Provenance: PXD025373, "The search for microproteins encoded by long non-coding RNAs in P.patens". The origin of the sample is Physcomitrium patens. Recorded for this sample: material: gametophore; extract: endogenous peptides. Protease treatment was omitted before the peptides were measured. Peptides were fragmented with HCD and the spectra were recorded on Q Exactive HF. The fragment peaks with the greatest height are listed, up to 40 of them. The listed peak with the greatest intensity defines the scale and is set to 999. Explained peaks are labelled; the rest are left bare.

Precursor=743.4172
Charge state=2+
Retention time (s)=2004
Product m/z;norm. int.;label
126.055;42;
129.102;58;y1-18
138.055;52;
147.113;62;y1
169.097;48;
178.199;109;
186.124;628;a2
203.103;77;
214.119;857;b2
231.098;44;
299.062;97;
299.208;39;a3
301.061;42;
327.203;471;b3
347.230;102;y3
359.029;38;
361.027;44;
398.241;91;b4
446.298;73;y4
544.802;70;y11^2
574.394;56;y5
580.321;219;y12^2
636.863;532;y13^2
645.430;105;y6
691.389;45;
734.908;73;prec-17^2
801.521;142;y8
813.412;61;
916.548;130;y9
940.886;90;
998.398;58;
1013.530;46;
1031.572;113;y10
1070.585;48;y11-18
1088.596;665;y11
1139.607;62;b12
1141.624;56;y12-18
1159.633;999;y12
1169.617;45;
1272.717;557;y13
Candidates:
* NVIAGDDGVAKVSLK, 0.99
PTMs: none
Share of listed intensity explained: 87%
Bonds covered: 11 of 14
From protein: Superoxide dismutase [Cu-Zn] (PHYPA_025282, A0A2K1IVN7)
Location: 129-143
Organism: Physcomitrium patens
Measured neutral mass: 1484.820 Da
Stretches of unproven order: N1-V2, G8-V9, S13-L14